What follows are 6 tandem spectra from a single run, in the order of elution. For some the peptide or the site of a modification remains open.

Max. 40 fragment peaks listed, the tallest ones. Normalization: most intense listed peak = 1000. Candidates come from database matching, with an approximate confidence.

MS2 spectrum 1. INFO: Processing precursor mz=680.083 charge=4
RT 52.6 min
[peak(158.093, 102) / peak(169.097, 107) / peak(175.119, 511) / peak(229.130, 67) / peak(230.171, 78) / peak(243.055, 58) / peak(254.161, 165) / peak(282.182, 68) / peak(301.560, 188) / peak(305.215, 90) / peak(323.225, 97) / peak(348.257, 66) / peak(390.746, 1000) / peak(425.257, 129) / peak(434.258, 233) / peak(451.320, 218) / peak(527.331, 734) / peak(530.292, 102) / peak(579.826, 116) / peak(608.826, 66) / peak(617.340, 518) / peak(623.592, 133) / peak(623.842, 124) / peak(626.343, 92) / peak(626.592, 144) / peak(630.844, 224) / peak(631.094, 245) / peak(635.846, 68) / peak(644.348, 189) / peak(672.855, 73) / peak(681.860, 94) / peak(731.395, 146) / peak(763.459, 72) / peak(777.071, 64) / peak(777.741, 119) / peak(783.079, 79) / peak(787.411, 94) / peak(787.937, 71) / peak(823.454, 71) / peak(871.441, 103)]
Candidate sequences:
#1 [+304.2071]-ES[+79.9663]SREALVEPASES[+79.9663]PRPALAR isolated at M+1, toss-up
#2 [+304.2071]-ESS[+79.9663]REALVEPASES[+79.9663]PRPALAR isolated at M+1, toss-up
Annotation for the leading candidate: 158.093: y1-NH3, 169.097: int. PA, 175.119: y1, 229.130: y2-NH3, 254.161: int. PR, 282.182: int. PAL, 305.215: whole tag, 390.746: y7²⁺, 425.257: y8-H3PO4²⁺, 434.258: b1, 527.331: y5, 530.292: b7-H3PO4²⁺, 579.826: b8-H3PO4²⁺, 617.340: y12-H3PO4²⁺, 644.348: b9-H3PO4²⁺, 681.860: y13-H3PO4²⁺, 731.395: y14-H3PO4²⁺, 763.459: y7-NH3, 787.937: y15-H3PO4²⁺, 823.454: y16-H3PO4²⁺

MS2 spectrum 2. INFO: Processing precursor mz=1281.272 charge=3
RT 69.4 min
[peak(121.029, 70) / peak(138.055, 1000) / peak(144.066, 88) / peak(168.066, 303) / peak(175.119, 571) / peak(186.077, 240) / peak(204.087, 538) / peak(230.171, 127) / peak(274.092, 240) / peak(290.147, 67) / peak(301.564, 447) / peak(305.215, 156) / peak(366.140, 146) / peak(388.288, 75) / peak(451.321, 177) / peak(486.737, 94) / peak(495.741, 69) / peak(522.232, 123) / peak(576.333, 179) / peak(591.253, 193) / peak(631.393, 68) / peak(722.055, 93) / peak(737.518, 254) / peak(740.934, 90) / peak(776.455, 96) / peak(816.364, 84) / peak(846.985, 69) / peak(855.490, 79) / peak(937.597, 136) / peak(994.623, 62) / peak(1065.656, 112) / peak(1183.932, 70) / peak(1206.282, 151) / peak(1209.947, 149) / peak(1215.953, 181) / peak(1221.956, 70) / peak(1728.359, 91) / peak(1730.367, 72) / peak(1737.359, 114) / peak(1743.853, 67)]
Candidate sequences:
#1 [+304.2071]-K[+304.2071]AEGATLSNATGAVESTSQAGDRGSVS[+79.9663]S[+79.9663]YDR isolated at M+1, long shot
#2 [+304.2071]-K[+304.2071]AEGATLSNATGAVES[+79.9663]TSQAGDRGSVSS[+79.9663]YDR isolated at M+1, long shot
#3 [+304.2071]-K[+304.2071]AEGATLSNATGAVESTS[+79.9663]QAGDRGSVSS[+79.9663]YDR isolated at M+1, long shot
#4 [+304.2071]-K[+304.2071]AEGATLSNATGAVESTSQAGDRGS[+79.9663]VSS[+79.9663]YDR isolated at M+1, long shot
Annotation for the leading candidate: 175.119: y1, 290.147: y2, 305.215: whole tag, 522.232: y4-H3PO4, 631.393: b7-H2O²⁺, 737.518: b1, 740.934: b9²⁺, 776.455: b10²⁺, 855.490: b12²⁺, 937.597: b3, 994.623: b4, 1065.656: b5

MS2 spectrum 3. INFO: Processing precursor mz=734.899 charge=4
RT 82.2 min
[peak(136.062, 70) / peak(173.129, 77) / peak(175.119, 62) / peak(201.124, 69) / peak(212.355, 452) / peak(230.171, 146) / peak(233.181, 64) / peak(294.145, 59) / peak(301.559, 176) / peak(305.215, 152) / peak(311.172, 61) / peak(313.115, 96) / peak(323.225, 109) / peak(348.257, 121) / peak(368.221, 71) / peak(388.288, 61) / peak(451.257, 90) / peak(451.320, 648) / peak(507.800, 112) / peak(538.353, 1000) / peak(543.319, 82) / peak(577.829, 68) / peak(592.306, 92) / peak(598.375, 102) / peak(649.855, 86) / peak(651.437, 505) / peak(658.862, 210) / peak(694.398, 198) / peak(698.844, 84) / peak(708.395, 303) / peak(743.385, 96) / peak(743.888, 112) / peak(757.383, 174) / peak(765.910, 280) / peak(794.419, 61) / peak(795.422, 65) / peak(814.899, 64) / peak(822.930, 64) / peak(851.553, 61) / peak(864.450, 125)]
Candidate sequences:
#1 [+304.2071]-HRHPSLASS[+79.9663]GVN[+0.9840]GGTQLSILSK[+304.2071] isolated at M+1, likely
#2 [+304.2071]-HRHPS[+79.9663]LASSGVNGGTQLSILSK[+304.2071] isolated at M+2, long shot
Annotation for the leading candidate: 173.129: int. SL-CO, 201.124: int. SL, 305.215: whole tag, 368.221: b3²⁺, 451.257: b5-H2O²⁺, 451.320: y1, 507.800: b6-H2O²⁺, 538.353: y2, 543.319: b7-H2O²⁺, 598.375: b2, 651.437: y3, 658.862: b10-H3PO4²⁺, 698.844: b10-H2O²⁺, 708.395: b11-H3PO4²⁺, 757.383: b11²⁺, 765.910: b12-H3PO4²⁺, 794.419: b13-H3PO4²⁺, 814.899: b12²⁺, 822.930: b14-H3PO4²⁺, 851.553: y5, 864.450: y14-H2O²⁺

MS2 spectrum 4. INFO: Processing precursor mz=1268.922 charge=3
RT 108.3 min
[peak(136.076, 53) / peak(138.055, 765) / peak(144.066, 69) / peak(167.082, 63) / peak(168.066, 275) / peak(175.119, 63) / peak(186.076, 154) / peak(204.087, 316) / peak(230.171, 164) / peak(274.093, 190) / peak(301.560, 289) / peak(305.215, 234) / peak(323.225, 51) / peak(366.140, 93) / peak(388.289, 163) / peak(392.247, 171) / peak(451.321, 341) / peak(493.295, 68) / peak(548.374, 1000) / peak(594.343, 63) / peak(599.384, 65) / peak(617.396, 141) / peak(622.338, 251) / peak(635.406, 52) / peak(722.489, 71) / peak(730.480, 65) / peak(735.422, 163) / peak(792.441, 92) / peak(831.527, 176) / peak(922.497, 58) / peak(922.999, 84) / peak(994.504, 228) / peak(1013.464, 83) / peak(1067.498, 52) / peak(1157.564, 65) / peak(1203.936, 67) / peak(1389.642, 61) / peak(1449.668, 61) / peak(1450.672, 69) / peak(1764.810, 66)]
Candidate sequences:
#1 [+304.2071]-STELGSDYYELSDSRGS[+79.9663]AQESLDTIS[+79.9663]PK[+304.2071] isolated at M+1, toss-up
#2 [+304.2071]-STELGSDYYELSDS[+79.9663]RGSAQESLDTIS[+79.9663]PK[+304.2071] isolated at M+1, long shot
#3 [+304.2071]-STELGSDYYELS[+79.9663]DSRGSAQESLDTIS[+79.9663]PK[+304.2071] isolated at M+1, long shot
Annotation for the leading candidate: 136.076: imm(Y), 305.215: whole tag, 392.247: b1, 451.321: y1, 493.295: b2, 548.374: y2, 594.343: a3, 617.396: y3-H3PO4, 622.338: b3, 730.480: y4-H3PO4, 735.422: b4, 792.441: b5, 831.527: y5-H3PO4, 994.504: b7, 1067.498: b17-H3PO4²⁺, 1157.564: b8, 1449.668: b10, 1450.672: b10 M+1, 1764.810: b13

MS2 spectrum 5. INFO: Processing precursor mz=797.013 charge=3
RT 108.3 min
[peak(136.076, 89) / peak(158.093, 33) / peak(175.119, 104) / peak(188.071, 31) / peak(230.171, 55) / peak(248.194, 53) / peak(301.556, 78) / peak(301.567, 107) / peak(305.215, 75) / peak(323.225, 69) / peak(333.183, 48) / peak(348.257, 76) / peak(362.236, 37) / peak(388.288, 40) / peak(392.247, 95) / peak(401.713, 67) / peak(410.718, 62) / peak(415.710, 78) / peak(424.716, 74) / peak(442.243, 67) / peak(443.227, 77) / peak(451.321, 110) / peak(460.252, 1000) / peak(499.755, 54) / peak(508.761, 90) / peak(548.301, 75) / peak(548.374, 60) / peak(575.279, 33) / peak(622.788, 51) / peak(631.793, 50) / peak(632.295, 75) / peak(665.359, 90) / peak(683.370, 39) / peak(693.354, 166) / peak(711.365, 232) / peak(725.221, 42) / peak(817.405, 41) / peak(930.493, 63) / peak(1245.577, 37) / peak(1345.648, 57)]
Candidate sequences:
#1 [+304.2071]-SSS[+79.9663]YHVS[+79.9663]MDLLEDPTSR isolated at M+1, toss-up
#2 [+304.2071]-SS[+79.9663]SYHVS[+79.9663]MDLLEDPTSR isolated at M+1, toss-up
Annotation for the leading candidate: 136.076: imm(Y), 158.093: y1-NH3, 175.119: y1, 305.215: whole tag, 392.247: b1, 424.716: b5-H3PO4²⁺, 442.243: y4-H2O, 443.227: y4-NH3, 460.252: y4, 548.301: b3-H3PO4, 575.279: y5, 711.365: b4-H3PO4, 817.405: y7, 930.493: y8, 1245.577: y11-H3PO4

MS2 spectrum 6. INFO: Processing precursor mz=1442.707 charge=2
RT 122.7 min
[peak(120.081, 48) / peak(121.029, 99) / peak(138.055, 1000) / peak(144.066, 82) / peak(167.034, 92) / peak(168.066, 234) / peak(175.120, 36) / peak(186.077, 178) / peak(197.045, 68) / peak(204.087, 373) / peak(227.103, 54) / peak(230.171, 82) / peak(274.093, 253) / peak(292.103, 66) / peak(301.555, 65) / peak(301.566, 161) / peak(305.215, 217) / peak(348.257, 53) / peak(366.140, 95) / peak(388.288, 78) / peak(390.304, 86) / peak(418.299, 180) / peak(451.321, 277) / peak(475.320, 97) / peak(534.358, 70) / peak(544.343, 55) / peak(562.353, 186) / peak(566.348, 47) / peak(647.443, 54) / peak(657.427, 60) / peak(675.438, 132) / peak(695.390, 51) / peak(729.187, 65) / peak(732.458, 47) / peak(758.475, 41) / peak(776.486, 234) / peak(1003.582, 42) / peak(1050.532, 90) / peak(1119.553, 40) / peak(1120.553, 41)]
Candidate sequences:
#1 [+304.2071]-LGSLTPEIVST[+79.9663]PSS[+79.9663]PEEEDK[+304.2071] isolated at M+1, toss-up
#2 [+304.2071]-LGSLTPEIVS[+79.9663]TPSS[+79.9663]PEEEDK[+304.2071] isolated at M+1, long shot
#3 [+304.2071]-LGSLTPEIVSTPS[+79.9663]S[+79.9663]PEEEDK[+304.2071] isolated at M+1, long shot
Annotation for the leading candidate: 305.215: whole tag, 390.304: a1, 418.299: b1, 451.321: y1, 475.320: b2, 534.358: a3, 544.343: b3-H2O, 562.353: b3, 566.348: y2, 647.443: a4, 657.427: b4-H2O, 675.438: b4, 695.390: y3, 758.475: b5-H2O, 776.486: b5, 1050.532: y6, 1119.553: y7-H3PO4, 1120.553: y7-H3PO4 M+1

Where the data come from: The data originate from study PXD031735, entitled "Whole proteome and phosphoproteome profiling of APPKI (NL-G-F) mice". The analysed material came from Mus musculus. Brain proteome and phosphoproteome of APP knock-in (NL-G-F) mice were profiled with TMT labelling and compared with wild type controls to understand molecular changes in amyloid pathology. Recorded for this sample: material: brain. Protease used: trypsin. Instrument used: Q Exactive HF. Fragmentation used: HCD.